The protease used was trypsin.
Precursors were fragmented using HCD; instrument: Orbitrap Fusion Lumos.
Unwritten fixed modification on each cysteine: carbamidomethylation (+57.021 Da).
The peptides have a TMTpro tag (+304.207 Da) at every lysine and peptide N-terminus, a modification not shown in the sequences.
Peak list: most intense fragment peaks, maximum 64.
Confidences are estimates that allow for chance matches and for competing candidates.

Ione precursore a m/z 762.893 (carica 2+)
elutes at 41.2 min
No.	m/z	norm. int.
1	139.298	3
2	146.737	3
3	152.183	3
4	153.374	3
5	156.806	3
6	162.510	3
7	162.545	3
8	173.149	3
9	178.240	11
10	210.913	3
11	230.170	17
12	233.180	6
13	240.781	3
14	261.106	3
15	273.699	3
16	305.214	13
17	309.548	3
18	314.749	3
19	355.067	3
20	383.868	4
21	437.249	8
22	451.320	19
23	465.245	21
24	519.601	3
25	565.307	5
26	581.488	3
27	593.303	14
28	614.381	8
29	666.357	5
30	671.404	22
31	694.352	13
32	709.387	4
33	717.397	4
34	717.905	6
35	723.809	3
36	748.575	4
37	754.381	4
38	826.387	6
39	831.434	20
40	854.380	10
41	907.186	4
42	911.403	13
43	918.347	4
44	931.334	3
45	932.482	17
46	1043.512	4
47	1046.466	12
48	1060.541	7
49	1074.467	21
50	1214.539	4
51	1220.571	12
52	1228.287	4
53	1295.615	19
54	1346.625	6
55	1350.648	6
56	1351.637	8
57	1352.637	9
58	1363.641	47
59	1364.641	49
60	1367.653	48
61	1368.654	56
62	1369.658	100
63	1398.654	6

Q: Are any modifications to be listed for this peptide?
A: No, there is none to report.

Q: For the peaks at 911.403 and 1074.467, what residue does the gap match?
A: The match is tyrosine (Y): gap 163.064, residue mass 163.063.

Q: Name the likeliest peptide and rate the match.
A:
  CQTCGYK - confident, 99%

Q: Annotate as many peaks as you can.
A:
* 451.320 = y1
* 614.381 = y2
* 671.404 = y3
* 831.434 = y4
* 932.482 = y5
* 1060.541 = y6
* 465.245 = b1
* 593.303 = b2
* 694.352 = b3
* 854.380 = b4
* 911.403 = b5
* 1074.467 = b6
* 1043.512 = y6-NH3
* 437.249 = a1
* 565.307 = a2
* 666.357 = a3
* 826.387 = a4
* 1046.466 = a6
* 754.381 = precursor-NH3^2
* 305.214 = cleaved tag

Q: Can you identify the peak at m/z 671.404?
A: m/z 671.404: y3, the last 3 residues (GYK), charge 1+.